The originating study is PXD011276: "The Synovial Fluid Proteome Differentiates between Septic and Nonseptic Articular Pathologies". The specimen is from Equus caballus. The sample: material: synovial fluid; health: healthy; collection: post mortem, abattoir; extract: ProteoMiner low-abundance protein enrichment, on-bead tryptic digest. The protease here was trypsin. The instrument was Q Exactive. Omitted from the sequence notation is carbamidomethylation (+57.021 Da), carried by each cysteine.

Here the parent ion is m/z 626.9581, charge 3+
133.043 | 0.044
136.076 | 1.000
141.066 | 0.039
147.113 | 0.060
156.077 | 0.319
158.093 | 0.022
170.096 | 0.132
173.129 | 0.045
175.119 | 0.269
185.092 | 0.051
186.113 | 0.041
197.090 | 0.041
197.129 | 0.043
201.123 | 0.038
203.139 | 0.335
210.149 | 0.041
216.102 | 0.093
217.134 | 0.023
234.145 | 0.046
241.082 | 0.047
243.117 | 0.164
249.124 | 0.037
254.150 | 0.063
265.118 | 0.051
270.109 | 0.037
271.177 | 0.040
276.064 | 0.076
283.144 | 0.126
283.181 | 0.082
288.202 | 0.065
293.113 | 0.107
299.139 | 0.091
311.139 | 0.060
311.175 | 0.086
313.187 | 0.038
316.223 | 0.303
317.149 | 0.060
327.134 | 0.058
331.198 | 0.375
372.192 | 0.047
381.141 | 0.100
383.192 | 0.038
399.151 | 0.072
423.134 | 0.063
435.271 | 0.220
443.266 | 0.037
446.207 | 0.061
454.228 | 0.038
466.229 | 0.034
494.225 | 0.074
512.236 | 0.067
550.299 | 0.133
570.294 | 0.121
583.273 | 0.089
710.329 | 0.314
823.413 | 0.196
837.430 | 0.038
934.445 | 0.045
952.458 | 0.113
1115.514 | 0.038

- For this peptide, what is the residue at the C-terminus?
  R (arginine).

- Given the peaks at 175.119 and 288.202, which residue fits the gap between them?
  The step is 113.083; leucine or isoleucine (L/I) has residue mass 113.084 and matches it.

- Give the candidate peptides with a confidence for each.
  * EEGTLAYYEICDFLR | near certain

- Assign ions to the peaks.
  136.076 Y immonium, 710.329 y5, 175.119 y1, 435.271 y3, 823.413 y6, 550.299 y4, 952.458 y7, 293.113 internal YE, 299.139 internal YY-CO, 583.273 b6-H2O, 276.064 internal CD, 399.151 b4-H2O, 512.236 b5-H2O, 288.202 y2, 423.134 internal CDF, 327.134 internal YY, 265.118 internal YE-CO, 241.082 b2-H2O, 934.445 y7-H2O, 133.043 C(cam) immonium, 271.177 y2-NH3, 1115.514 y8, 158.093 y1-NH3

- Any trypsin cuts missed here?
  No.